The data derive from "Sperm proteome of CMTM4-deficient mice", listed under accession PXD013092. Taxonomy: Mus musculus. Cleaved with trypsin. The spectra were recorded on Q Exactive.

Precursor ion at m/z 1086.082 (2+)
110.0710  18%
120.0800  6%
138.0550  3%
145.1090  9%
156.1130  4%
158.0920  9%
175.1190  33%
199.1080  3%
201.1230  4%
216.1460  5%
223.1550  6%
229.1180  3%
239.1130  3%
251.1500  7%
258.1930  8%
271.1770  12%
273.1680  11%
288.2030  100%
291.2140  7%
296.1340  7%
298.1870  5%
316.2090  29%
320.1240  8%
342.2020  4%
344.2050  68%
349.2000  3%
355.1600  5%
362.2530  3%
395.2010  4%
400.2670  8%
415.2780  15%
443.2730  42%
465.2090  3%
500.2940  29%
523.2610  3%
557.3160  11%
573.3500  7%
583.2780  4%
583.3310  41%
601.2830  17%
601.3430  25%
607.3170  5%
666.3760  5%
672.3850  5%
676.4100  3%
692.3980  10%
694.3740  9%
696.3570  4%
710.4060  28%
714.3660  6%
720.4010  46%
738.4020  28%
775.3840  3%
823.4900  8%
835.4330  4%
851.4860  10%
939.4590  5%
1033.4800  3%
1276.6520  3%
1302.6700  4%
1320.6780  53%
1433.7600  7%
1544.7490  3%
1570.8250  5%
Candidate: [iTRAQ4plex]-AGAVGTHLPTSSLDIFGDLR (high, 99%)
Formula: C93[13C]3H155N26[15N]O30; Theoretical neutral mass: 2170.1504 Da; Bonds covered: 13 of 19; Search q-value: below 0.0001; Species: Mus musculus; Neutral mass: 2170.149 Da; Order taken from the database: P9-L13, F16-D18
Peak labels: 110.0710 = imm H, 120.0800 = imm F, 145.1090 = tag ion, 158.0920 = y(1)-NH3, 175.1190 = y(1), 199.1080 = internal PT, 201.1230 = internal SL, 216.1460 = b(1), 223.1550 = internal HL-CO, 229.1180 = internal LD, 239.1130 = internal TH, 251.1500 = internal HL, 271.1770 = y(2)-NH3, 273.1680 = b(2), 288.2030 = y(2), 296.1340 = internal GTH, 316.2090 = a(3), 320.1240 = internal FGD, 342.2020 = internal LDI, 344.2050 = b(3), 395.2010 = internal VGTH, 415.2780 = a(4), 443.2730 = b(4), 500.2940 = b(5), 573.3500 = a(6), 583.3310 = b(6)-H2O, 601.2830 = internal PTSSLD, 601.3430 = b(6), 607.3170 = y(5), 710.4060 = a(7), 720.4010 = y(6), 738.4020 = b(7), 823.4900 = a(8), 835.4330 = y(7), 851.4860 = b(8), 1302.6700 = y(12)-H2O, 1320.6780 = y(12), 1433.7600 = y(13), 1570.8250 = y(14)